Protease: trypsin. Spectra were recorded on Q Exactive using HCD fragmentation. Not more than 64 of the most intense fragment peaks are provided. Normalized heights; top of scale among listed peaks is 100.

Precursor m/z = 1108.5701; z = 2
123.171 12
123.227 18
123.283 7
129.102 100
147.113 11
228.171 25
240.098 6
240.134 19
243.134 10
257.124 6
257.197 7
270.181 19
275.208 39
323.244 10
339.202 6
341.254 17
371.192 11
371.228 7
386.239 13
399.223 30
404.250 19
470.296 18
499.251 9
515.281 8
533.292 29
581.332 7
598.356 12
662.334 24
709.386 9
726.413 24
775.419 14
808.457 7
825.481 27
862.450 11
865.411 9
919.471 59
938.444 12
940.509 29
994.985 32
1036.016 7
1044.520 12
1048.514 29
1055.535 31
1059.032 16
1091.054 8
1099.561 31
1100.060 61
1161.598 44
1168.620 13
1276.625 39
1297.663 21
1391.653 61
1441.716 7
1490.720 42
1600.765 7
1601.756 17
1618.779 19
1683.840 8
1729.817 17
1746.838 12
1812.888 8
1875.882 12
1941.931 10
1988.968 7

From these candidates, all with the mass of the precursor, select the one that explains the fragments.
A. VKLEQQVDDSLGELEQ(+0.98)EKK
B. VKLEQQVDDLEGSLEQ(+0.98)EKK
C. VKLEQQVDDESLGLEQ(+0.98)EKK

Best fit: B
Compare the matched b and y ions: 29 for A, 34 for B and 29 for C.

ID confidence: very high, 99%
Marked peaks: y1-H2O (129.102), y1 (147.113), b2 (228.171), int(LE) (243.134), int(QQ) (257.124), y2-H2O (257.197), y2 (275.208), b3-H2O (323.244), b3 (341.254), int(LEQ) (371.192), int(KLE) (371.228), y3-H2O (386.239), y3 (404.250), b4 (470.296), int(LEQQ) (499.251), y4-H2O (515.281), y4 (533.292), b5-NH3 (581.332), b5 (598.356), y5 (662.334), b6-NH3 (709.386), b6 (726.413), y6 (775.419), b7-NH3 (808.457), b7 (825.481), y7 (862.450), y15-NH3²⁺ (865.411), y8 (919.471), y16²⁺ (938.444), b8 (940.509), y17²⁺ (994.985), y9 (1048.514), b9 (1055.535), y18²⁺ (1059.032), p-H2O²⁺ (1099.561), p-NH3²⁺ (1100.060), y10 (1161.598), b10 (1168.620), y11 (1276.625), b11 (1297.663), y12 (1391.653), b13 (1441.716), y13 (1490.720), y14-H2O (1600.765), y14-NH3 (1601.756), y14 (1618.779), b15 (1683.840), y15-NH3 (1729.817), y15 (1746.838), b16 (1812.888), y16 (1875.882), b17 (1941.931), y17 (1988.968)